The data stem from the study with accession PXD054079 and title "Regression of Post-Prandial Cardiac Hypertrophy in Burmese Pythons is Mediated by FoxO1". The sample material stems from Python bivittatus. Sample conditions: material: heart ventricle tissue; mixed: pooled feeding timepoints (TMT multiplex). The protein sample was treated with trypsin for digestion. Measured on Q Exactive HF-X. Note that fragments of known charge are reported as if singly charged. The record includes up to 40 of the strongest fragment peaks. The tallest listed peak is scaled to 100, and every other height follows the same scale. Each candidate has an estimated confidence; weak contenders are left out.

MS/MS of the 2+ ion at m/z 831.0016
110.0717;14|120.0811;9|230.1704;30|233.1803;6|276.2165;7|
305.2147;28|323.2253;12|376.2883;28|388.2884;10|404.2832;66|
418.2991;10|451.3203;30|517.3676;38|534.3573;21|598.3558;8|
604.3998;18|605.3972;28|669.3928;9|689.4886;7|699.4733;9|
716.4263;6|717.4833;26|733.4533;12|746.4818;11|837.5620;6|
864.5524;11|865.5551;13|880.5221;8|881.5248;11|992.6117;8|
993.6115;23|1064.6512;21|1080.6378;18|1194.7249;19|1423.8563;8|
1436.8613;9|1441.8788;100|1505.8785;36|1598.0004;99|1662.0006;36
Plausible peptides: {"(tmtpro)-VISLFQAM(ox)K(tmtpro)": "secure"}
Elemental formula: C64[13C]14H131N13[15N]4O19S
Theoretical neutral mass: 1659.9879 Da
Error: +0.5 ppm
Matched intensity: 47%
Cleavages seen: 8 of 8
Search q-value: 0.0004
Protein match: Plectin isoform X1 (LOC103048428, A0A9F3QTW4)
Protein positions: 4031-4039
Neutral mass: 1659.989 Da
Annotated peaks: {"y_1": 451.32, "y_2": 598.36, "y_3": 669.39, "b_1": 404.28, "b_2": 517.37, "b_3": 604.40, "b_4": 717.48, "b_5": 864.55, "b_6": 992.61, "y_2-64": 534.36, "y_3-64": 605.40, "y_4-64": 733.45, "y_5-64": 880.52, "y_6-64": 993.61, "y_7-64": 1080.64, "b_4-18": 699.47, "a_1": 376.29, "a_4": 689.49, "immonium F": 120.08, "tag ion": 305.21}